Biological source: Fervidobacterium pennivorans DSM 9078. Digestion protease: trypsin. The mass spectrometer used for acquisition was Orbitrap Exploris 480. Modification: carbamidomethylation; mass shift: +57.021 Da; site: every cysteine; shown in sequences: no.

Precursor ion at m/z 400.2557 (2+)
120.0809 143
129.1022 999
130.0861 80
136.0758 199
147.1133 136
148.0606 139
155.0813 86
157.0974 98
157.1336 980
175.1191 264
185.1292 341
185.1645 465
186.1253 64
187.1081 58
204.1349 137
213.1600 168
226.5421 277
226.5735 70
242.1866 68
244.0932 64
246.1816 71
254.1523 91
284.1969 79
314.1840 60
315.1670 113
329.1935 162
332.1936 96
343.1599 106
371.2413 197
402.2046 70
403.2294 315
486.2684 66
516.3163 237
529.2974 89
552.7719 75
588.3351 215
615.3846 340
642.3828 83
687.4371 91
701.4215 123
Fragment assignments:
* 147.11 = y1 +K
* 204.13 = y2 +G
* 332.19 = y3 +Q
* 403.23 = y4 +A
* 516.32 = y5 +I
* 615.38 = y6 +V
* 185.13 = b2 +AI
* 284.20 = b3 +V
* 129.10 = y1-H2O
* 130.09 = y1-NH3
* 186.13 = y2-H2O
* 187.11 = y2-NH3
* 314.18 = y3-H2O
* 315.17 = y3-NH3
* 157.13 = a2
Call: AIVIAQGK
Posterior probability: 0.99
Modified residues: none; Chemical formula: C36H66N10O10; Calculated mass: 798.4963 Da; Bond coverage: 6 of 7; Species: Fervidobacterium pennivorans; Measured neutral mass: 798.497 Da